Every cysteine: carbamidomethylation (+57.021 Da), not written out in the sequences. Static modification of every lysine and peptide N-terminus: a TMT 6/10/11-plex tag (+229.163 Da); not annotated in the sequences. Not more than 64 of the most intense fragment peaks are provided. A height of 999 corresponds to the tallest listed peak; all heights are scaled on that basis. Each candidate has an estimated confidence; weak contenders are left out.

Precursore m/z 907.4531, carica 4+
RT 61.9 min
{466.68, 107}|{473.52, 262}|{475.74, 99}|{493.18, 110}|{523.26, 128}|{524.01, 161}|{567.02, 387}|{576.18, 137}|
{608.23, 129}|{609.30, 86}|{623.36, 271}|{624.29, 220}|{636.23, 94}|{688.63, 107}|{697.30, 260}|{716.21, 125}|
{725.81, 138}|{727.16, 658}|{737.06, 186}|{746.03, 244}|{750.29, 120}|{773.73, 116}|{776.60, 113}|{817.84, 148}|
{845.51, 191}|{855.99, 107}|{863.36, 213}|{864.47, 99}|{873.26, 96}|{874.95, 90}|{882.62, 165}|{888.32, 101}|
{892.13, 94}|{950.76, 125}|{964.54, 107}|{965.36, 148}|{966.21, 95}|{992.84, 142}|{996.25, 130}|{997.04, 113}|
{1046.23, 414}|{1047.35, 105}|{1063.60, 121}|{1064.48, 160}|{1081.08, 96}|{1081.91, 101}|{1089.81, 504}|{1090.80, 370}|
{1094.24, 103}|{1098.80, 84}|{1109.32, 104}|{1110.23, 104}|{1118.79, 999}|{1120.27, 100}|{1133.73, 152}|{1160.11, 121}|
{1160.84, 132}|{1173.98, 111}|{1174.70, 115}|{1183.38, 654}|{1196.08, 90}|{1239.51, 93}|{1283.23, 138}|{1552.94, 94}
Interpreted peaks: y17+++ 727.16, y17++ 1089.81, b7 863.36, y6 737.06, y8 965.36, b15++ 817.84, b16++ 996.25, y5 608.23, b19++ 1160.11, b9 1063.60, b6 750.29, y4 493.18, y9 or b18-H2O++ 1094.24, b7 isotope 864.47, y8 isotope 966.21, b4 636.23, y20++ 1239.51
First choice: DAGYGGLSLSIEGPSKVDINTEDLEDGTCR (prob. 99%)
Molecular formula: C147[13C]8H250N38[15N]2O57S
Monoisotopic mass: 3625.7823 Da
Bond coverage: 13 of 29
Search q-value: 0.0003
Protein match: Filamin-A (FLNA, P21333)
Position in protein: 2074-2103
Residues the ladder does not order: D1-Y4, S8-L9, I11-G13, P14-S15, V17-I19, N20-E22, D23-L24, G27-R30

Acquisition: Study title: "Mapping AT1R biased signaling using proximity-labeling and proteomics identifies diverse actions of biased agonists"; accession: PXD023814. The sample comes from Homo sapiens. Sample conditions: material: cells (streptavidin-enriched proximity-labeled proteins); genotype: doxycycline-inducible AT1R-APEX overexpression; extract: biotin-streptavidin enrichment; method: TMT multiplexed labeling, Orbitrap. The proteins underwent trypsin digestion. Ions fragmented via CID. The fragment scans are low resolution (about ±0.5 m/z).